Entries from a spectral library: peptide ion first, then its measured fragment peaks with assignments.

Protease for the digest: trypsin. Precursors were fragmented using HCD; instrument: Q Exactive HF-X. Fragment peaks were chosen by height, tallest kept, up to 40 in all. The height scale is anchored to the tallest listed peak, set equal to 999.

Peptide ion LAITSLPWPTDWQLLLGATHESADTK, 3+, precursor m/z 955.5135
* m/z = 1669.86 RelativeIntensity = 73 ann = y15
* m/z = 1355.72 RelativeIntensity = 74 ann = y13
* m/z = 1250.67 RelativeIntensity = 68
* m/z = 1242.64 RelativeIntensity = 92 ann = y12
* m/z = 1190.11 RelativeIntensity = 79 ann = y21 2+
* m/z = 1135.05 RelativeIntensity = 173
* m/z = 1133.58 RelativeIntensity = 999 ann = y20 2+
* m/z = 1129.56 RelativeIntensity = 171 ann = y11
* m/z = 1124.57 RelativeIntensity = 66 ann = y20-H2O 2+
* m/z = 1086.06 RelativeIntensity = 85
* m/z = 1085.54 RelativeIntensity = 145 ann = y19 2+ iso1
* m/z = 1085.04 RelativeIntensity = 93 ann = y19 2+
* m/z = 1016.48 RelativeIntensity = 298 ann = y10
* m/z = 992.01 RelativeIntensity = 676 ann = y18 2+
* m/z = 959.46 RelativeIntensity = 65 ann = y9
* m/z = 888.42 RelativeIntensity = 69 ann = y8
* m/z = 599.38 RelativeIntensity = 89 ann = b6
* m/z = 597.27 RelativeIntensity = 100 ann = int(PWPTD)
* m/z = 581.37 RelativeIntensity = 190 ann = b6-H2O
* m/z = 563.36 RelativeIntensity = 92
* m/z = 521.27 RelativeIntensity = 86 ann = y5
* m/z = 486.30 RelativeIntensity = 292 ann = b5
* m/z = 480.32 RelativeIntensity = 77
* m/z = 468.29 RelativeIntensity = 492 ann = b5-H2O
* m/z = 450.28 RelativeIntensity = 177
* m/z = 399.27 RelativeIntensity = 82 ann = b4
* m/z = 397.25 RelativeIntensity = 72
* m/z = 373.21 RelativeIntensity = 114 ann = int(AITS)
* m/z = 367.24 RelativeIntensity = 175
* m/z = 355.20 RelativeIntensity = 164
* m/z = 300.92 RelativeIntensity = 175
* m/z = 298.22 RelativeIntensity = 137 ann = b3
* m/z = 296.20 RelativeIntensity = 68
* m/z = 286.18 RelativeIntensity = 98 ann = int(AIT)
* m/z = 284.14 RelativeIntensity = 241
* m/z = 256.15 RelativeIntensity = 176
* m/z = 248.16 RelativeIntensity = 147 ann = y2
* m/z = 244.17 RelativeIntensity = 148
* m/z = 215.14 RelativeIntensity = 100 ann = int(IT)
* m/z = 185.13 RelativeIntensity = 176 ann = b2
Conf.: high